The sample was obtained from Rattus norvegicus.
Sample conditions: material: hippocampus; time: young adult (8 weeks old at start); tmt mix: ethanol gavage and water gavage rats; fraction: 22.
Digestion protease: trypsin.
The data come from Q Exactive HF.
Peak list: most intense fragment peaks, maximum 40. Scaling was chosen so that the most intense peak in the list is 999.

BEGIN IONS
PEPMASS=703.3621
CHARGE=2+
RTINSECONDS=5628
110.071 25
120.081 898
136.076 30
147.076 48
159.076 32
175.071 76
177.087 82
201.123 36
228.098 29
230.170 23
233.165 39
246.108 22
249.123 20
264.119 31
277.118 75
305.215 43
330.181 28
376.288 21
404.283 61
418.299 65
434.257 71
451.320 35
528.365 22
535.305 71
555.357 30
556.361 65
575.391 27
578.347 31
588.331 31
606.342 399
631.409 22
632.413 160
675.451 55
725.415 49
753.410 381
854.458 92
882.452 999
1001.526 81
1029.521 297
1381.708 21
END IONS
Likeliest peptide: [TMTpro]-ETAFEFLSSA, probability 0.99
PTMs: a TMTpro tag on the N-terminus
Theoretical neutral mass: 1404.7098 Da
Error: -0.1 ppm
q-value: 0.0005
From protein: Malate dehydrogenase, cytoplasmic (Mdh1, O88989)
Neutral mass: 1404.710 Da
Labelled peaks: 120.081 = Imm-F, 147.076 = int(SS-CO), 159.076 = y2-H2O, 175.071 = int(SS), 177.087 = y2, 201.123 = int(LS), 246.108 = y3-H2O, 249.123 = int(FE-CO), 264.119 = y3, 277.118 = int(FE), 305.215 = tag ion, 434.257 = b1, 535.305 = b2, 578.347 = a3, 588.331 = b3-H2O, 606.342 = b3, 725.415 = a4, 753.410 = b4, 854.458 = a5, 882.452 = b5, 1001.526 = a6, 1029.521 = b6